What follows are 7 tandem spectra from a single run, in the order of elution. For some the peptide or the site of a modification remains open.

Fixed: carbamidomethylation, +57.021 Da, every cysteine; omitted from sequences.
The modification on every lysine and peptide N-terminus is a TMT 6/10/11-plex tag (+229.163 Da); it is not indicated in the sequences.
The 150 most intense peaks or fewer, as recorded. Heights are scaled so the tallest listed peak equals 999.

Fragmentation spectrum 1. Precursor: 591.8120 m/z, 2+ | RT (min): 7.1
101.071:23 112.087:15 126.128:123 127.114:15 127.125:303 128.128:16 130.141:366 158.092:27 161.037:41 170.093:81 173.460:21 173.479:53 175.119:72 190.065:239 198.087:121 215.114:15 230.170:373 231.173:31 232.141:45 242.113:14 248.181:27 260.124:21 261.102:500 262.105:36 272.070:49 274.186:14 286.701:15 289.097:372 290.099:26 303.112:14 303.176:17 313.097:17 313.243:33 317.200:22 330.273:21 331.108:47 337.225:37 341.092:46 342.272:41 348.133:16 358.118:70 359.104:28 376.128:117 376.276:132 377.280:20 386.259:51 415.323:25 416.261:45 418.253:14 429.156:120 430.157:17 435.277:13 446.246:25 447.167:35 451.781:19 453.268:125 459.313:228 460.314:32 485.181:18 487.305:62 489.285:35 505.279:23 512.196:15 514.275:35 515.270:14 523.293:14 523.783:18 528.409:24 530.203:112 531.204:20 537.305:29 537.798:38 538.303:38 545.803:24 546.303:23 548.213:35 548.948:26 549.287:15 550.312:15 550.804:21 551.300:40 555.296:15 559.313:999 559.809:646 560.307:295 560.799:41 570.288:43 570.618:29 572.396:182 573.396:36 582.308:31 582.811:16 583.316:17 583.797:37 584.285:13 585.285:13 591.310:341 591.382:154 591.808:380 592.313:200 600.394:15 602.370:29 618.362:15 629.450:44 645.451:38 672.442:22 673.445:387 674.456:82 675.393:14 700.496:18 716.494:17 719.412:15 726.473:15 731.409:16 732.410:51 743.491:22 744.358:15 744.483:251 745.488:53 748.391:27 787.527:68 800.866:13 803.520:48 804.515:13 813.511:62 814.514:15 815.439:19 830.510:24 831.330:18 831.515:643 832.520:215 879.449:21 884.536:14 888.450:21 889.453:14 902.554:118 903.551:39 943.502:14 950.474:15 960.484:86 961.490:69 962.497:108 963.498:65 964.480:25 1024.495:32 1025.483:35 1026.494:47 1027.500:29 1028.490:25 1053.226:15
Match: STSLGGM(ox)AGR with an M+1 precursor - 0.65
Fragment assignments:
mz,ion
175.12,y1
232.14,y2
303.18,y3
317.20,b1
418.25,b2
505.28,b3
618.36,b4
675.39,b5
732.41,b6
879.45,b7
950.47,b8
158.09,y1-17
215.11,y2-17
815.44,b7-64
943.50,b9-64
559.31,precursor-64^2
582.31,precursor-18^2
591.31,precursor^2
112.09,immonium R-17
230.17,cleaved tag
126.13,tag reporter
127.13,tag reporter
128.13,tag reporter
130.14,tag reporter
231.17,cleaved tag 13C
559.81,precursor-64^2 13C
560.31,precursor-64^2 13C2
582.81,precursor-18^2 13C
583.32,precursor-18^2 13C2
591.81,precursor^2 13C
592.31,precursor^2 13C2

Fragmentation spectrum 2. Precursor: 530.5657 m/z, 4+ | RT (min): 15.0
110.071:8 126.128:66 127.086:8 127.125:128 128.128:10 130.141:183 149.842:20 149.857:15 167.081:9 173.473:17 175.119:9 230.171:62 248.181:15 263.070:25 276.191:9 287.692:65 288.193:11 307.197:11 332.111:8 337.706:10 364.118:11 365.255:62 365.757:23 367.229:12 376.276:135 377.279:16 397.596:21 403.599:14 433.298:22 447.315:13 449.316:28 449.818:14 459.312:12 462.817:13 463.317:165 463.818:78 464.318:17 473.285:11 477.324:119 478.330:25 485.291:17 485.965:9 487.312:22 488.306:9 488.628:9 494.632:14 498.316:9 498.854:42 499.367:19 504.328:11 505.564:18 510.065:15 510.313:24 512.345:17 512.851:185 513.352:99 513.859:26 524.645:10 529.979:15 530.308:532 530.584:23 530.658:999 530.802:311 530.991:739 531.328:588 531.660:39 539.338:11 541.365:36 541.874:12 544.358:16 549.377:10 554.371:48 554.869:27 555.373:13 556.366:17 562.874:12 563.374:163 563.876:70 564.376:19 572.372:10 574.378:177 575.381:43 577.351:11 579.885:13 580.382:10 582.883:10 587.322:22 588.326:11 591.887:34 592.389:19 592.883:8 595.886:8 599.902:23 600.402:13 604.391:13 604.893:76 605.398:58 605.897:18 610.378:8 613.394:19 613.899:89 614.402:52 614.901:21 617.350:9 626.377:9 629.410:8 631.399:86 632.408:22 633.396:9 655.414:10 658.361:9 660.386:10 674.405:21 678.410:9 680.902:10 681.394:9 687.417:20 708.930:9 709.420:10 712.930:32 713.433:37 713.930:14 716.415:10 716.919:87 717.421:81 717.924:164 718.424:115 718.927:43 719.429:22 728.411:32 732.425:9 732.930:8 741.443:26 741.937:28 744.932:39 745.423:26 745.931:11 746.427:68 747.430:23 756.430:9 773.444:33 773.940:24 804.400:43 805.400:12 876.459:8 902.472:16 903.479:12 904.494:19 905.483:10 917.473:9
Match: AAKPVVTTM(ox)DGPTK - 0.99
Modified residues: oxidation on M9 | Explained intensity: 36%
Fragment assignments:
mz,ion
376.28,y1
477.32,y2
574.38,y3
287.69,y3^2
631.40,y4
746.43,y5
365.26,b3^2
463.32,b5^2
512.85,b6^2
563.37,b7^2
613.90,b8^2
687.42,b9^2
744.93,b10^2
773.44,b11^2
459.31,y2-18
556.37,y3-18
613.39,y4-18
307.20,y4-18^2
728.41,y5-18
554.37,b7-18^2
604.89,b8-18^2
678.41,b9-18^2
263.07,int M(ox)D
364.12,int TM(ox)D
230.17,cleaved tag
126.13,tag reporter
127.13,tag reporter
128.13,tag reporter
130.14,tag reporter
288.19,y3^2 13C
365.76,b3^2 13C
377.28,y1 13C
463.82,b5^2 13C
464.32,b5^2 13C2
478.33,y2 13C
513.35,b6^2 13C
513.86,b6^2 13C2
554.87,b7-18^2 13C
555.37,b7-18^2 13C2
563.88,b7^2 13C
564.38,b7^2 13C2
575.38,y3 13C
605.40,b8-18^2 13C
605.90,b8-18^2 13C2
614.40,b8^2 13C
614.90,b8^2 13C2
632.41,y4 13C
747.43,y5 13C
773.94,b11^2 13C

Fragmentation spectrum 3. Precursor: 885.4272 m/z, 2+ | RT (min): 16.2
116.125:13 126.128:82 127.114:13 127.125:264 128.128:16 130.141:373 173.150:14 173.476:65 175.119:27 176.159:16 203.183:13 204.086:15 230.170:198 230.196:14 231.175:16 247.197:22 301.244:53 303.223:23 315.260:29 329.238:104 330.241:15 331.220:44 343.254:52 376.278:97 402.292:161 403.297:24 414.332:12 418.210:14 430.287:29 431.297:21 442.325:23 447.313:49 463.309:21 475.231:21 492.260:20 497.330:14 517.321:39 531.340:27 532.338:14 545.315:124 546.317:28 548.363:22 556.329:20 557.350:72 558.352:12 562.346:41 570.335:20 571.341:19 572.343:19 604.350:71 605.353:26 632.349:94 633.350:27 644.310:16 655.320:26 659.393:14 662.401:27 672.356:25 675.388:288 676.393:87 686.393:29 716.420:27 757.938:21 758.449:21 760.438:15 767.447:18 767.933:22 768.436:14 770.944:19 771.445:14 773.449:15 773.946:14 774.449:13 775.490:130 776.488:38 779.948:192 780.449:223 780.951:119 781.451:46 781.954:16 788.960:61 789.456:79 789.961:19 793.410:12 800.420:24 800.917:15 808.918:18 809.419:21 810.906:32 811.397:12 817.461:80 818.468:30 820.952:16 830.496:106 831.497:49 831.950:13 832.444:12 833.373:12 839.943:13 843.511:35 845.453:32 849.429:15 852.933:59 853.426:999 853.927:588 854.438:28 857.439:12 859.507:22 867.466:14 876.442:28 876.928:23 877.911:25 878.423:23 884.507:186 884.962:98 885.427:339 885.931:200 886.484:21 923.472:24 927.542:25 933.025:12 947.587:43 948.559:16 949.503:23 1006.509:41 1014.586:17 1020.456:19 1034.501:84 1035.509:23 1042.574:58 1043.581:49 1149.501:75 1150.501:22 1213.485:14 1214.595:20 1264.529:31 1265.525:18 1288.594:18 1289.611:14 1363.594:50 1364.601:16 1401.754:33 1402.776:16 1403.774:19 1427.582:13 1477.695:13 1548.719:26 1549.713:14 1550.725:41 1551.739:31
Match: LVDEM(diox)GQPM(ox)GPYR - 0.40
Fragment assignments:
mz,ion
175.12,y1
492.26,y4
1213.49,y10
1427.58,y12
343.25,b1
442.33,b2
557.35,b3
686.39,b4
849.43,b5
1034.50,b7
418.21,y3-17
475.23,y4-17
1020.46,y9-64
1149.50,y10-64
1264.53,y11-64
1363.59,y12-64
1214.60,b9-64
315.26,a1
414.33,a2
1006.51,a7
853.43,precursor-64^2
876.93,precursor-17^2
885.43,precursor^2
230.17,cleaved tag
126.13,tag reporter
127.13,tag reporter
128.13,tag reporter
130.14,tag reporter
231.18,cleaved tag 13C
558.35,b3 13C
853.93,precursor-64^2 13C
885.93,precursor^2 13C
1035.51,b7 13C
1150.50,y10-64 13C
1265.53,y11-64 13C
1364.60,y12-64 13C

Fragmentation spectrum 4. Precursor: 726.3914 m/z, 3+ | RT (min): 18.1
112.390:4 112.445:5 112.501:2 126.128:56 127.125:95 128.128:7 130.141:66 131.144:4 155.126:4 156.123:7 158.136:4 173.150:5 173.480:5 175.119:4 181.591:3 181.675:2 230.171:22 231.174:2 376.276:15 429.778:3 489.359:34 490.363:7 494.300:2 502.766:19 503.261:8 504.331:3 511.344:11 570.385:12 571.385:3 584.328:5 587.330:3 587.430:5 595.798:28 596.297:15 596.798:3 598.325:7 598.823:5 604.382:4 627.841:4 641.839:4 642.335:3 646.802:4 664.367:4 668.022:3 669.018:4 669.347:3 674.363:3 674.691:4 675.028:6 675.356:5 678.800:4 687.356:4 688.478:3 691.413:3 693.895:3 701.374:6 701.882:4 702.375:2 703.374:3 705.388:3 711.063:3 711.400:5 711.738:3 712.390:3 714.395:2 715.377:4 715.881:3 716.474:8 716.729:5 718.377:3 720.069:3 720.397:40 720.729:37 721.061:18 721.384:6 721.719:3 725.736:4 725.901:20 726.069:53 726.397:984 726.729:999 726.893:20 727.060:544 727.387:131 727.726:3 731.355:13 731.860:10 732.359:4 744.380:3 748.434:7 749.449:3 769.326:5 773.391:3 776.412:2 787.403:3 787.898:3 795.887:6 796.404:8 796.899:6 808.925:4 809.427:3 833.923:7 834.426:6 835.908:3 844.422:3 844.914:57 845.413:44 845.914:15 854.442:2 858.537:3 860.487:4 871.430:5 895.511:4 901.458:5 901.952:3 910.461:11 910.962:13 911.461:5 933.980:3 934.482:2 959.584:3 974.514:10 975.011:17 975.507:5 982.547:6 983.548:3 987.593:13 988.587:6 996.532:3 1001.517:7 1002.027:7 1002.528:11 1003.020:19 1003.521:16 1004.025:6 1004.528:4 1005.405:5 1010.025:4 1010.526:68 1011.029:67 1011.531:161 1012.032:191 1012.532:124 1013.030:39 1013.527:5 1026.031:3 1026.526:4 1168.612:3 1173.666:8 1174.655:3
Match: KEAAEGESFGSDLK, carrying a sodium ion in place of a proton (+21.982 Da) at an undetermined site - 0.90
Fragment assignments:
mz,ion
376.28,y1
489.36,y2
604.38,y3
691.41,y4
748.43,y5
895.51,y6
982.55,y7
595.80,y9^2
731.36,y12^2
795.89,y13^2
587.43,b1
716.47,b2
858.54,b4
429.78,b4^2
987.59,b5
494.30,b5^2
598.33,b7^2
641.84,b8^2
715.38,b9^2
787.40,b11^2
844.91,b12^2
901.46,b13^2
835.91,b12-18^2
688.48,a2
720.40,precursor-18^3
726.40,precursor^3
230.17,cleaved tag
126.13,tag reporter
127.13,tag reporter
128.13,tag reporter
130.14,tag reporter
131.14,tag reporter
231.17,cleaved tag 13C
490.36,y2 13C
596.30,y9^2 13C
596.80,y9^2 13C2
598.82,b7^2 13C
642.34,b8^2 13C
715.88,b9^2 13C
720.73,precursor-18^3 13C
721.06,precursor-18^3 13C2
726.73,precursor^3 13C
727.06,precursor^3 13C2
731.86,y12^2 13C
732.36,y12^2 13C2
787.90,b11^2 13C
845.41,b12^2 13C
845.91,b12^2 13C2
901.95,b13^2 13C
983.55,y7 13C

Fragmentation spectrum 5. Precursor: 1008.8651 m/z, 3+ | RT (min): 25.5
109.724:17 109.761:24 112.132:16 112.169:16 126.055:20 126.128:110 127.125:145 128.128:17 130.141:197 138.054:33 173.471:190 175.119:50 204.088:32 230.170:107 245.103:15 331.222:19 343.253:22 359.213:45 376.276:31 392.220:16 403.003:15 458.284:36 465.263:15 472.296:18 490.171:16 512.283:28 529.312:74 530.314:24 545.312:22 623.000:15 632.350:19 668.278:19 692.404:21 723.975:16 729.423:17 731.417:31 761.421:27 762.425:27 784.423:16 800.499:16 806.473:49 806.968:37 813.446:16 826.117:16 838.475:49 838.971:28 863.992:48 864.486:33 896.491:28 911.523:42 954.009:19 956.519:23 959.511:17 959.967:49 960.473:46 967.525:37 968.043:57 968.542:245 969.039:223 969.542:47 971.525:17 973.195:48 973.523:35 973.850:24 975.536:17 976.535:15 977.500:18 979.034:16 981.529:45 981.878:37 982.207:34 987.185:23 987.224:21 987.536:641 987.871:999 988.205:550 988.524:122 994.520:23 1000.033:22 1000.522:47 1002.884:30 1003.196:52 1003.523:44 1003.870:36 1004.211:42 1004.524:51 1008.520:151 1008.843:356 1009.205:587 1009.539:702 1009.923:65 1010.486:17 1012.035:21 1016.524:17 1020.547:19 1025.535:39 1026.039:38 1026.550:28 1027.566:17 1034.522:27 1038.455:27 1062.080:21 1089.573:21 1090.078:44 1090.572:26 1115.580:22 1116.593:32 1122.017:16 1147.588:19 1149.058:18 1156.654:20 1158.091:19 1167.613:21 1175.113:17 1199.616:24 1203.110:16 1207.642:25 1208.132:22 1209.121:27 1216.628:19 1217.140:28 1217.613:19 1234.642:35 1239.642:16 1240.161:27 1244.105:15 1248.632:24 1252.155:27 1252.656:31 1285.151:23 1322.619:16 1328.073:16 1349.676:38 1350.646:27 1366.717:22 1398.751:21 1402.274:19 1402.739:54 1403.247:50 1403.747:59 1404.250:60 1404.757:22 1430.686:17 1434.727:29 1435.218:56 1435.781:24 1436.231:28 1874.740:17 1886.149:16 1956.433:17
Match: EVSSVTSTVN(deam)DVEKDM(ox)VTVPGTVR - 0.98
Modified residues: deamidation on N10 and oxidation on M16 | Explained intensity: 42%
Fragment assignments:
mz,ion
175.12,y1
529.31,y5
729.42,y7
975.54,y9
838.48,y13^2
1147.59,y19^2
359.21,b1
458.28,b2
545.31,b3
632.35,b4
731.42,b5
1020.55,b8
1234.64,b10
1349.68,b11
968.04,b14^2
1025.54,b15^2
1248.63,b19^2
512.28,y5-17
806.47,y13-64^2
994.52,y16-17^2
1216.63,b10-18
1217.61,b10-17
959.51,b14-17^2
1016.52,b15-18^2
1239.64,b19-18^2
331.22,a1
987.54,precursor-64^3
1002.88,precursor-18^3
1003.20,precursor-17^3
230.17,cleaved tag
126.13,tag reporter
127.13,tag reporter
128.13,tag reporter
130.14,tag reporter
530.31,y5 13C
806.97,y13-64^2 13C
838.97,y13^2 13C
976.54,y9 13C
987.87,precursor-64^3 13C
988.21,precursor-64^3 13C2
1003.52,precursor-17^3 13C
1026.04,b15^2 13C

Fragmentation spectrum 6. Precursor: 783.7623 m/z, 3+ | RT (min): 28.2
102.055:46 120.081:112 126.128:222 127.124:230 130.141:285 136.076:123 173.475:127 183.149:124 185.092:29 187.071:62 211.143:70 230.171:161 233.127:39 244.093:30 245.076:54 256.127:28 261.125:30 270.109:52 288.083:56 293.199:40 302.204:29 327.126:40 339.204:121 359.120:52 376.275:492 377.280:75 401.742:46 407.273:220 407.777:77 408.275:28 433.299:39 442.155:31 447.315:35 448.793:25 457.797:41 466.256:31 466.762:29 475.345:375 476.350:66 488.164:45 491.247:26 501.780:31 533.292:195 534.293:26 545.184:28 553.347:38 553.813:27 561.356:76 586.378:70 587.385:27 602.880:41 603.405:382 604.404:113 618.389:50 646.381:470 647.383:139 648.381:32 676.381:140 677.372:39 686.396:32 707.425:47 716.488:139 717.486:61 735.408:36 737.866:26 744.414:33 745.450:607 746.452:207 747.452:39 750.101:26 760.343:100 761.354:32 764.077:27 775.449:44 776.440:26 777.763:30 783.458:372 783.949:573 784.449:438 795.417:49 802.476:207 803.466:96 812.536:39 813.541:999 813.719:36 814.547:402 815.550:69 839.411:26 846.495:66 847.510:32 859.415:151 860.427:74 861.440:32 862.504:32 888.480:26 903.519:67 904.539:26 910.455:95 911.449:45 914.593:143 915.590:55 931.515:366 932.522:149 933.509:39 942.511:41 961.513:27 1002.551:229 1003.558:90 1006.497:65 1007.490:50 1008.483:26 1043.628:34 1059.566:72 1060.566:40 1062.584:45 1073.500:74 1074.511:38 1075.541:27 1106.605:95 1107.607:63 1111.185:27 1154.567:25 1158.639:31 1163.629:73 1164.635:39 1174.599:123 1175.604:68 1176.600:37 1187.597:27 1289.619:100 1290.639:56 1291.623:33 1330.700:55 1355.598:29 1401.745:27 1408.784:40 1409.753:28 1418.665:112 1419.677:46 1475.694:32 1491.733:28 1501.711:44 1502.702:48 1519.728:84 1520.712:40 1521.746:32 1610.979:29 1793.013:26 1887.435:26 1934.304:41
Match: TMALVGEAGDDETP(ox)LQVK with an M+1 precursor - 0.90
Modified residues: oxidation on P14 | Explained intensity: 46%
Fragment assignments:
mz,ion
376.28,y1
475.35,y2
603.41,y3
302.20,y3^2
716.49,y4
533.29,b3
646.38,b4
745.45,b5
802.48,b6
931.52,b7
1002.55,b8
1059.57,b9
1174.60,b10
1289.62,b11
1418.67,b12
1519.73,b13
586.38,y3-17
1501.71,b13-18
618.39,a4
903.52,a7
187.07,int GE
244.09,int AGD
245.08,int DE
288.08,int GDD
359.12,int AGDD
102.06,immonium E
230.17,cleaved tag
126.13,tag reporter
127.12,tag reporter
130.14,tag reporter
377.28,y1 13C
476.35,y2 13C
534.29,b3 13C
587.39,y3-17 13C
604.40,y3 13C
647.38,b4 13C
648.38,b4 13C2
717.49,y4 13C
746.45,b5 13C
747.45,b5 13C2
932.52,b7 13C
1003.56,b8 13C
1060.57,b9 13C
1175.60,b10 13C
1176.60,b10 13C2
1419.68,b12 13C
1502.70,b13-18 13C

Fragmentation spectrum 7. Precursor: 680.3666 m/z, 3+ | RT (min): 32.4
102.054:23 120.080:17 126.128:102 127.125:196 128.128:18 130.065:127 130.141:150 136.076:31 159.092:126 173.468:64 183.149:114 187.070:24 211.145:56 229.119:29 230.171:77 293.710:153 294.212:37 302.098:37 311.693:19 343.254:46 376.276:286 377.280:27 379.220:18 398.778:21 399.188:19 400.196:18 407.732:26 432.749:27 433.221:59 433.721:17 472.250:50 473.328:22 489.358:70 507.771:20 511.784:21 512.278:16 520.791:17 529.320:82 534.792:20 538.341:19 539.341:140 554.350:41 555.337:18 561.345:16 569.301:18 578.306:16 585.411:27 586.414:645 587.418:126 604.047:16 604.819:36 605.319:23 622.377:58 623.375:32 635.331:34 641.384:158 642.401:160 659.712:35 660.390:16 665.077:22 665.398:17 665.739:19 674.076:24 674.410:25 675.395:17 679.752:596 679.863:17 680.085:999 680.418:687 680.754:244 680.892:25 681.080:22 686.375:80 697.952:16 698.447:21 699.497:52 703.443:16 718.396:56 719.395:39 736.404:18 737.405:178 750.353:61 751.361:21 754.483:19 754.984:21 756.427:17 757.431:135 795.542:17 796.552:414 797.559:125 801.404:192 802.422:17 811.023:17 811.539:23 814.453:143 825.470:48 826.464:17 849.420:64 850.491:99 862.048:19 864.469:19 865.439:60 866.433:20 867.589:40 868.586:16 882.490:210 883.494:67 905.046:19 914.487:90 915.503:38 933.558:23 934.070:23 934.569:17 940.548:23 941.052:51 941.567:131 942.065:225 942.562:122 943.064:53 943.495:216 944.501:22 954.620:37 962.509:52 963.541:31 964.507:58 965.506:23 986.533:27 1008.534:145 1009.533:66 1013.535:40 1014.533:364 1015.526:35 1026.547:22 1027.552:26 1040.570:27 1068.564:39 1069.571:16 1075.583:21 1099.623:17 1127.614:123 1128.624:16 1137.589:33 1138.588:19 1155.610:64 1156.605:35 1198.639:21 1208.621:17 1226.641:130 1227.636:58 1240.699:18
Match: IDPYM(ox)VILVN(deam)GQQFR - 0.85
Modified residues: oxidation on M5 and deamidation on N10 | Explained intensity: 10%
Fragment assignments:
mz,ion
578.31,y4
635.33,y5
750.35,y6
849.42,y7
962.51,y8
1075.58,y9
343.25,b1
555.34,b3
718.40,b4
865.44,b5
964.51,b6
433.22,y3-17
120.08,immonium F
136.08,immonium Y
230.17,cleaved tag
126.13,tag reporter
127.13,tag reporter
128.13,tag reporter
130.14,tag reporter
719.40,b4 13C
751.36,y6 13C
965.51,b6 13C

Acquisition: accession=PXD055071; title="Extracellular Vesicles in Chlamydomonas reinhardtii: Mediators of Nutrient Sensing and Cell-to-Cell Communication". Species: Chlamydomonas reinhardtii. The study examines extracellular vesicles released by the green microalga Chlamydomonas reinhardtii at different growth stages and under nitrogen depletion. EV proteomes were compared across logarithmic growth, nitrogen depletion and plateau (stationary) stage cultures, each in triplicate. Cells grown in TAP or nitrogen-free TAP under continuous light at 25 °C; extracellular vesicles isolated from culture medium and proteins analysed by LC-MS/MS on an Orbitrap Fusion. The proteins underwent trypsin digestion. Acquisition details: instrument Orbitrap Fusion, fragmentation HCD.